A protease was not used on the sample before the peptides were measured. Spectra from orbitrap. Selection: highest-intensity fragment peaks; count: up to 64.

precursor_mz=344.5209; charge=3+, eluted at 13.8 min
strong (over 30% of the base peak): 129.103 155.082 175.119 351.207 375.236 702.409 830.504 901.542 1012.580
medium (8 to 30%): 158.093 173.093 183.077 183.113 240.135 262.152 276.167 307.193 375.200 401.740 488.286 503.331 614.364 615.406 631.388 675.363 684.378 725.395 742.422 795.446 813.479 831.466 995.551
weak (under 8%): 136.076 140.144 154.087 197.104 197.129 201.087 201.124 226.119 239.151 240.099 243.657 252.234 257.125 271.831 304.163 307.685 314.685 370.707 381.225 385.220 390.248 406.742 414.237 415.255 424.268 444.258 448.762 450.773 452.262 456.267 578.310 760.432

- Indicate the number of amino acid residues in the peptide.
  The peptide is 9 residues long.

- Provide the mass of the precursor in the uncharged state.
  1030.541 Da, found by subtracting 1.00728 from the m/z and multiplying the difference by 3.

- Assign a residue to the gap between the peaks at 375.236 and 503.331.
  The step is 128.095; lysine (K) has residue mass 128.095 and matches it.

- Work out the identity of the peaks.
  158.093 [y1-NH3] | 173.093 [a2] | 175.119 [y1] | 183.077 [b2-H2O] | 201.087 [b2] | 243.657 [y4-NH3++] | 276.167 [y2] | 307.193 [y5-H2O++] | 307.685 [y5-NH3++] | 375.236 [y3] | 503.331 [y4] | 614.364 [y5-NH3] | 631.388 [y5] | 742.422 [y6-H2O] | 760.432 [y6] | 831.466 [y7]

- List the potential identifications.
  EAAEQKVTR (prob. 99%)